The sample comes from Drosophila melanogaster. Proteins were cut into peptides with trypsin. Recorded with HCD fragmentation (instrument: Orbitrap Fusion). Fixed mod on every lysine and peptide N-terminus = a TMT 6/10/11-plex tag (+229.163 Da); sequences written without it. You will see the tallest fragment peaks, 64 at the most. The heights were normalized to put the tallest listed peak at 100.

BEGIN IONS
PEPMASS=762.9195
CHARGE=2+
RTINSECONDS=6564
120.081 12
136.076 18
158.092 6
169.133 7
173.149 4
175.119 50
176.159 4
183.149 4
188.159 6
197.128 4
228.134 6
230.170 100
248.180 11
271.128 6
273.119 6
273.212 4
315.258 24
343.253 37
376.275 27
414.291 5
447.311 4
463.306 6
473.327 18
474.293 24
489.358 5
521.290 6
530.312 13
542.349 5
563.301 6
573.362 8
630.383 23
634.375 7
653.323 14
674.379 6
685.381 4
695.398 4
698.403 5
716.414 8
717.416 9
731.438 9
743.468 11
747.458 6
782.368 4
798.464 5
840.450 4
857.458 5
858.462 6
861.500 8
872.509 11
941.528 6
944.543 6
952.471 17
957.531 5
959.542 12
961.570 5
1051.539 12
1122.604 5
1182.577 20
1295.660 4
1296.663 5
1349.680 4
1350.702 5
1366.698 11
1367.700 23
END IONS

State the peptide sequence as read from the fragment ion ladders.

Charge 2+ and m/z 762.9195 put the neutral mass of the precursor at 1523.824 Da.

y ladder from the C-terminus, baseline water + proton = 19.018:
y1 175.119: +156.101 = R
y 653.323: +478.204 = an unassigned stretch
y 782.368: +129.045 = E
y 952.471: +170.103 = a gap that may be A + V, or G + L/I (this step gives no order)
y 1051.539: +99.068 = V
y 1182.577: +131.038 = M
Whole peptide (MH+) minus the last y ion: 342.25 = L/I with the terminal +229.16

b ladder as read from the N-terminus, with a proton (1.007) as the base:
b1 343.253: +342.246 = L/I with the terminal +229.16
b2 474.293: +131.040 = M
b3 573.362: +99.069 = V
b4 630.383: +57.021 = G
b5 743.468: +113.085 = L/I
b6 872.509: +129.041 = E
b7 959.542: +87.033 = S
b8 1122.604: +163.062 = Y
Remainder from the last b ion to MH+ minus water: 384.22 = an unassigned stretch

Joining the ladders at b 1122.604 and y 175.119: 228.12 = a gap that may be D + L/I, or E + V (this step gives no order)

From these steps alone: LMVGLESY{228.12}R. I and L are not distinguished.

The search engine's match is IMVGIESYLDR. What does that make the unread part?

228.12: LD, 228.111 by calculation
Calculated mass 1523.822 Da; observed 1523.824 Da.

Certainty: 99%
Peak assignments: y1 175.12; y5 653.32; y6 782.37; y8 952.47; y9 1051.54; y10 1182.58; b1 343.25; b2 474.29; b3 573.36; b4 630.38; b5 743.47; b6 872.51; b7 959.54; b8 1122.60; y1-NH3 158.09; y2-NH3 273.12; b7-H2O 941.53; a1 315.26; Imm-Y 136.08; cleaved tag 230.17